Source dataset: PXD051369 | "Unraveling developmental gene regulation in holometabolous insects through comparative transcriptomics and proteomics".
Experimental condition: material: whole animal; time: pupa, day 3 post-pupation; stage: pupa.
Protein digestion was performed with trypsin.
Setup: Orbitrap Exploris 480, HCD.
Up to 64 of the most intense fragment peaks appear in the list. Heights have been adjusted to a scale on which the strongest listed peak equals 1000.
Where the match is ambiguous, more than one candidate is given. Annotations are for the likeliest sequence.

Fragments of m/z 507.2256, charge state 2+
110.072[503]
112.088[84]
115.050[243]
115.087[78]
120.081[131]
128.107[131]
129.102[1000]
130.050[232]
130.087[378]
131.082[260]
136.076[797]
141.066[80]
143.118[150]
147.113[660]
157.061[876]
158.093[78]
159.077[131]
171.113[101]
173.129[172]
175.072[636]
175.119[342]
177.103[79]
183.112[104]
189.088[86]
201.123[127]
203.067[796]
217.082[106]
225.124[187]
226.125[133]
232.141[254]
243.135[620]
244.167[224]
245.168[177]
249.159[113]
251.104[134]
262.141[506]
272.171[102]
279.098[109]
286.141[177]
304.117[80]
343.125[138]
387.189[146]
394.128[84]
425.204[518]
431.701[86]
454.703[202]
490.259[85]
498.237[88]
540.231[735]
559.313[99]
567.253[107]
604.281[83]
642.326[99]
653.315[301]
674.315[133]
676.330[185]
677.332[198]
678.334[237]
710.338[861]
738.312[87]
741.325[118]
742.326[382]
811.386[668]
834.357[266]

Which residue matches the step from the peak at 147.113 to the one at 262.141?
Peak-to-peak difference 115.028; matches aspartate (D), residue mass 115.027.

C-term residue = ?
Lysine [K].

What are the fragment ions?
147.11 = y1 | 262.14 = y2 | 425.20 = y3 | 540.23 = y4 | 653.32 = y5 | 710.34 = y6 | 811.39 = y7 | 203.07 = b2 | 304.12 = b3 | 129.10 = y1-H2O | 130.09 = y1-NH3 | 454.70 = y8-H2O++ | 343.13 = b4-H2O | 175.07 = a2 | 131.08 = int(TG-CO) | 141.07 = int(TG-H2O) | 143.12 = int(GI-CO) | 159.08 = int(TG) | 171.11 = int(GI) | 189.09 = int(DT-CO) | 217.08 = int(DT) | 251.10 = int(DY-CO) | 279.10 = int(DY) | 286.14 = int(GID) | 387.19 = int(DTGI) | 394.13 = int(DYD) | 136.08 = imm(Y)

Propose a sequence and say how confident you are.
SDTGIDYDK (confident, 99%)

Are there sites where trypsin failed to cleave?
Missed cleavages: none.

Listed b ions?
b2 and b3.